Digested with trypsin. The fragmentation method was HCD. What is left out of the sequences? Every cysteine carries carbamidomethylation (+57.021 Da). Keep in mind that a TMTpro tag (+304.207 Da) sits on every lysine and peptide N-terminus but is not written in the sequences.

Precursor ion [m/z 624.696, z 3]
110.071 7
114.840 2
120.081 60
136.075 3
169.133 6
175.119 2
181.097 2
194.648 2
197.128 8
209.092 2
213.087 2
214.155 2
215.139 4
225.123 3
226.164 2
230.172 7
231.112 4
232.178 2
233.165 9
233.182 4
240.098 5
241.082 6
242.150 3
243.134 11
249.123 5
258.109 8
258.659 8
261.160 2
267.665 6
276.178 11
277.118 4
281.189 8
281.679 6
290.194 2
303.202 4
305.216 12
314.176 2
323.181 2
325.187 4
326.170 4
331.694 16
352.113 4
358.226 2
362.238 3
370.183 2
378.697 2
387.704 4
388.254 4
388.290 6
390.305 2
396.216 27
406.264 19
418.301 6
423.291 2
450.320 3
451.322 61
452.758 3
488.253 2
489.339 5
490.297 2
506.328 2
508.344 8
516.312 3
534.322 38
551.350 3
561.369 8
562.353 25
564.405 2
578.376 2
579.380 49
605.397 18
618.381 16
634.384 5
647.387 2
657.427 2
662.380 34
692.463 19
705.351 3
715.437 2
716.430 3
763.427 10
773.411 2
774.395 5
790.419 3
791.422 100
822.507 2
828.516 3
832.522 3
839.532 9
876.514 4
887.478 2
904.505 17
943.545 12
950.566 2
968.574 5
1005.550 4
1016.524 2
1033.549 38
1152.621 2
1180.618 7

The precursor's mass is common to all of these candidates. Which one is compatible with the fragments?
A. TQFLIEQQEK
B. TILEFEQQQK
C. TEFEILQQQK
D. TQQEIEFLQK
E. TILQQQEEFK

Answer: D

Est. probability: 0.99
Marked peaks:
791.422  b4
451.322  y1
120.081  imm(F)
579.380  y2
534.322  b2
1033.549  b6
662.380  b3
562.353  y2-NH3
692.463  y3
406.264  b1
904.505  b5
305.216  intact tag
243.134  int. EI
763.427  a4
839.532  y4
233.165  int. FL-CO
258.109  int. QE
561.369  y2-H2O
1180.618  b7
281.679  y2-NH3++
240.098  int. QE-H2O
249.123  int. EF-CO
774.395  b4-NH3
634.384  a3
968.574  y5
215.139  int. EI-CO
277.118  int. EF
876.514  a5
1005.550  a6
242.150  int. LQ
516.312  b2-H2O
225.123  int. EI-H2O
506.328  a2
261.160  int. FL
226.164  y1++
290.194  y2++
1016.524  b6-NH3
950.566  y5-H2O
1152.621  a7
214.155  int. LQ-CO
822.507  y4-NH3
887.478  b5-NH3
773.411  b4-H2O